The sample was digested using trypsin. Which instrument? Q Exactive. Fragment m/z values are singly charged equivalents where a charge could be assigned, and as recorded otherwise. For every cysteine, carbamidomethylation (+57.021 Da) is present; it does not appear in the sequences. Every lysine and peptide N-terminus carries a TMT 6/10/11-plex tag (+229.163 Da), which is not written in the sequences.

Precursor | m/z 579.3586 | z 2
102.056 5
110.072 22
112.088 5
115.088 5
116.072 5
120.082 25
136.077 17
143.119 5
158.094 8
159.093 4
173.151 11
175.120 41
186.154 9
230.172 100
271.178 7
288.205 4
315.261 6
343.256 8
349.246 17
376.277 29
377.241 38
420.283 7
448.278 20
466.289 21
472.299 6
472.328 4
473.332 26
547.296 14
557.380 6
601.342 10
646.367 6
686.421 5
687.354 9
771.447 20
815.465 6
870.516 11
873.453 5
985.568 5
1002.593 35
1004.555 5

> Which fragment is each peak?
  102.056 immonium E
  112.088 immonium R-NH3
  158.094 y1-NH3
  175.120 y1
  230.172 whole tag
  271.178 y2-NH3
  288.205 y2
  315.261 a1
  343.256 b1
  472.299 b2
  557.380 y5
  601.342 b3
  686.421 y6
  771.447 b5
  815.465 y7
  870.516 b6

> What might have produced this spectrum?
LEEIGVIR
Est. probability: 99%

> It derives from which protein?
Lrp/AsnC family transcriptional regulator (H16_A3530, Q0K5Y2), residues 46 to 53.

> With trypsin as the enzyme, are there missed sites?
None were missed.

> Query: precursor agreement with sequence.
m/z calculated: 579.3582. Resulting error: +0.7 ppm.